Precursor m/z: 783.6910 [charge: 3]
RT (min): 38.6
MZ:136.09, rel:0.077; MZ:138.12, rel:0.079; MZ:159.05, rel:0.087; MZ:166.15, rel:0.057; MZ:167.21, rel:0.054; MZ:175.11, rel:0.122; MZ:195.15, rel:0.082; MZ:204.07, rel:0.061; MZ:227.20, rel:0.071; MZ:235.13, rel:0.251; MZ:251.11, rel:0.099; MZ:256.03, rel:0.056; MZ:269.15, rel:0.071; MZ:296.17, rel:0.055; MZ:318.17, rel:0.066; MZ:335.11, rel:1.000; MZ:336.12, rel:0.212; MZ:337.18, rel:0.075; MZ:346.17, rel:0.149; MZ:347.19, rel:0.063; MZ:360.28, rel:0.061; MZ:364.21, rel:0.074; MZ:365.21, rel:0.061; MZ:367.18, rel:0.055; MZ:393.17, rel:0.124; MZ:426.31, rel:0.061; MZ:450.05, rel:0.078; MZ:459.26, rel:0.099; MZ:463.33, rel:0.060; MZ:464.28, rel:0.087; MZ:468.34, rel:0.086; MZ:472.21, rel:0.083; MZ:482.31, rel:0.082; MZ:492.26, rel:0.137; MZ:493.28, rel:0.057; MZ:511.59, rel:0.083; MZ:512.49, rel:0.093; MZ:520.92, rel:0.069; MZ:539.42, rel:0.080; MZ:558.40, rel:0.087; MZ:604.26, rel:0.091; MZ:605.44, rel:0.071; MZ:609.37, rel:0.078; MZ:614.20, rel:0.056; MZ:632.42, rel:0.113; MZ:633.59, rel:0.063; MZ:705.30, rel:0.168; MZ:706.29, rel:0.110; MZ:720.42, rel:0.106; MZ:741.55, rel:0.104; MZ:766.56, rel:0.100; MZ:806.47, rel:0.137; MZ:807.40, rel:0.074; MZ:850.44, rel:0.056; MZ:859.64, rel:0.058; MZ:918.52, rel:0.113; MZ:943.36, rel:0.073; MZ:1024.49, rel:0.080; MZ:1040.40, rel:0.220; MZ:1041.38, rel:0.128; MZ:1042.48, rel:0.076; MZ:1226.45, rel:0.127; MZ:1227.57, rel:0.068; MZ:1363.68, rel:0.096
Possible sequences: {"YSIMHPGTHVWPHTGPTN[Deamidated]C[Carbamidomethyl]R": 0.99}
PTMs: deamidation on N18 and carbamidomethylation on C19
Formula: C103H149N31O29S2
Calculated mass: 2348.0579 Da
Precursor error: -2.9 ppm
Matched intensity: 48%
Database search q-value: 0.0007
Observed mass: 2348.051 Da
Assignments: y1 175.11 | y2 335.11 | y3 450.05 | y6 705.30 | y7 806.47 | y8 943.36 | y8^2 472.21 | y9 1040.40 | y9^2 520.92 | y10 1226.45 | y15^2 859.64 | b2 251.11 | b3 364.21 | b5 632.42 | b9 1024.49 | y2-NH3 318.17 | y15-H2O^2 850.44 | b3-H2O 346.17 | a5 604.26 | W immonium 159.05 | y7 iso1 807.40 | y9 iso1 1041.38 | y10 iso1 1227.57

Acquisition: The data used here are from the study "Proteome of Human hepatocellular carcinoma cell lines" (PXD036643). The sample was sourced from Homo sapiens. The sample: run type: fraction series; strain: HCCLM3; material: cultured cells; health: hepatocellular carcinoma; medium: DMEM with 10% fetal bovine serum; extract: whole-cell lysate tryptic peptides, high-pH reversed-phase fractionated; fraction: 6. The digestion used trypsin. Tandem mass spectra were obtained on Q Exactive HF by means of HCD fragmentation. The fragment scans are low resolution (about ±0.5 m/z).